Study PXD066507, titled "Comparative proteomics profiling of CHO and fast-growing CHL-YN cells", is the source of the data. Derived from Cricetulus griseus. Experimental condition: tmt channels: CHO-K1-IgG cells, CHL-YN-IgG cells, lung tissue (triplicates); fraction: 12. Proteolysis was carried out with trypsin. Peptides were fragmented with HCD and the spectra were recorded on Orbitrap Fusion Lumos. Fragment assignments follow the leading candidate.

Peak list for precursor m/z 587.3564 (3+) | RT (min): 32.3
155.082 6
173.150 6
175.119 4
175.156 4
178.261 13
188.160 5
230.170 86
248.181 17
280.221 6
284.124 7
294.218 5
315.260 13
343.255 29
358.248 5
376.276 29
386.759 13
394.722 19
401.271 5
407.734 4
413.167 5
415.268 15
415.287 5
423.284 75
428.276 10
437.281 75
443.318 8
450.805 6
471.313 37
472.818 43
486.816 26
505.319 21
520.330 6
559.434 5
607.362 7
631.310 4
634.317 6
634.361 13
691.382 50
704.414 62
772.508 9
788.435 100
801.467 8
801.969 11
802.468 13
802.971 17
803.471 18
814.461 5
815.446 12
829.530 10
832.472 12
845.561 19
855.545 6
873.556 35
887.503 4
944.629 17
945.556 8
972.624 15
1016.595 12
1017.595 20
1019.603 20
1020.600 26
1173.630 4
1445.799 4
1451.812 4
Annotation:
788.435: y5
230.170: cleaved tag
437.281: b5++
691.382: y4
873.556: b5
376.276: y1
486.816: b6++
505.319: y2
845.561: a5
394.722: y5++
944.629: a6
972.624: b6
386.759: b4++
634.361: y3
428.276: b5-H2O++
772.508: b4
284.124: int PGE
855.545: b5-H2O
559.434: a1
294.218: b1++
358.248: b3++
413.167: int PGEE
1173.630: y10
887.503: y6
Possible peptides: {"[TMT6plex]-K[TMT6plex]AGGTVPGEEK[TMT6plex]": 0.99}
PTMs: a TMT 6/10/11-plex tag on the N-terminus, a TMT 6/10/11-plex tag on K1 and a TMT 6/10/11-plex tag on K11
Formula: C69[13C]12H137N16[15N]3O23
Monoisotopic mass: 1759.0448 Da
Precursor mass error: +1.4 ppm
Cleavages seen: 9 of 10
Organism: Cricetulus griseus
Observed mass: 1759.047 Da
Stretches of unproven order: A2-G3
Probable co-eluting peptide: [TMT6plex]-LQPSGSK[TMT6plex] (2+, m/z 587.86): b2 471.313, y3 520.330, y4 607.362, y5 704.414, y6 832.472